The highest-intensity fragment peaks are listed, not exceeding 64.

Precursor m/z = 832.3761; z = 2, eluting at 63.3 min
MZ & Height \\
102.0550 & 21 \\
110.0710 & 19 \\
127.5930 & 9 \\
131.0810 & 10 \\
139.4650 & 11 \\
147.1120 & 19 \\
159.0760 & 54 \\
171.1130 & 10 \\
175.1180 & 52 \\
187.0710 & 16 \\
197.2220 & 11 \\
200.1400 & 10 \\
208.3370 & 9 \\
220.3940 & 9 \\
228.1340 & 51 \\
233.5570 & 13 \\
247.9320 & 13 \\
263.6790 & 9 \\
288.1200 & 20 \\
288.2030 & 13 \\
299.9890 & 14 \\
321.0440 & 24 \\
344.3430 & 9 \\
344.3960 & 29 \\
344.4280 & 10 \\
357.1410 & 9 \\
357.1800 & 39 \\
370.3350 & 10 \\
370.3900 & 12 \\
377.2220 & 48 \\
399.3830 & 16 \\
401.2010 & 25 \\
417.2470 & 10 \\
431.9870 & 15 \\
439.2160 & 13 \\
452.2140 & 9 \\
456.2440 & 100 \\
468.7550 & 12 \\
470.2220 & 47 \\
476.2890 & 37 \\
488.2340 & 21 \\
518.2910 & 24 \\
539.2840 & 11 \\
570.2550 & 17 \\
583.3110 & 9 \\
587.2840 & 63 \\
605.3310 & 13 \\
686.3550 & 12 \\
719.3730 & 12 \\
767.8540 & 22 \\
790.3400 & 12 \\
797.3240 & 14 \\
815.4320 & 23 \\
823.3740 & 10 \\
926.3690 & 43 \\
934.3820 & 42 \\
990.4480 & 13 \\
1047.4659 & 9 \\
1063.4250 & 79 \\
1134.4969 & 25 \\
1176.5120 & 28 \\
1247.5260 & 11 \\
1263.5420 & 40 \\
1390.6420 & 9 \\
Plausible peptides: {"TGELSIHC[Glutathione]TELR": 0.90}
Chemical formula: C66H110N20O26S2; Share of listed intensity explained: 37%; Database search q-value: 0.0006; Observed mass: 1662.738 Da; Residues whose order the peaks leave open: T1-G2
Ion assignments: [(102.0550, "imm. E"), (110.0710, "imm. H"), (131.0810, "a2"), (159.0760, "b2"), (175.1180, "y1"), (288.1200, "b3"), (288.2030, "y2"), (401.2010, "b4"), (417.2470, "y3"), (470.2220, "b5-H2O"), (488.2340, "b5"), (518.2910, "y4"), (583.3110, "b6-H2O"), (823.3740, "precursor-H2O²⁺"), (926.3690, "y5"), (1063.4250, "y6"), (1176.5120, "y7"), (1263.5420, "y8")]

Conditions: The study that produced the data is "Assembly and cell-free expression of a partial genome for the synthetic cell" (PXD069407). Sample conditions: material: cell-free expression reaction (PURE system); time: 16 h at 37 °C; extract: tryptic digest. enzyme=trypsin. Instrument: Q Exactive.